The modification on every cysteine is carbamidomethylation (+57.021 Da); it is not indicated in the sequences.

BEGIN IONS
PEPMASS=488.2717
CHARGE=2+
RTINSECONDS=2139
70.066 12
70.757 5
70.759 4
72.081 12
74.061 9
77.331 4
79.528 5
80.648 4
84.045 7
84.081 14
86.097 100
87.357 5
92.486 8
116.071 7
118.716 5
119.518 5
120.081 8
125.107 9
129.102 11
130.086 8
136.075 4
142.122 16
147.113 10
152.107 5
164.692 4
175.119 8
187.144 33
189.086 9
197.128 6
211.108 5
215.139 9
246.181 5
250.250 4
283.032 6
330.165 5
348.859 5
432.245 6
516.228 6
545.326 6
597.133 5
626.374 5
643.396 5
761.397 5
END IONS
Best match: LTSEIDAVK (confident)
PTMs: none
Calculated mass: 974.5284 Da
Bonds covered: 5 of 8
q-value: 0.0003
Source protein: Cytoskeletal type II keratin 8 (A0A1S6JYS2)
Taxon: Sparus aurata
Neutral mass: 974.529 Da
Fragment matches: V immonium at 72.08, T immonium at 74.06, E-H2O immonium at 84.05, K-NH3 immonium at 84.08, L/I immonium at 86.10, y_1-H2O at 129.10, y_1-NH3 at 130.09, y_1 at 147.11, a_2 at 187.14, internal TS at 189.09, b_2-H2O at 197.13, b_2 at 215.14, y_2 at 246.18, internal SEI at 330.17, y_4 at 432.25, y_5 at 545.33, y_7 at 761.40

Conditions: Sample source (organism): Sparus aurata. Recorded for this sample: material: liver; trial: overcrowding; time: 54 days. enzyme=trypsin. Instrument: Q Exactive.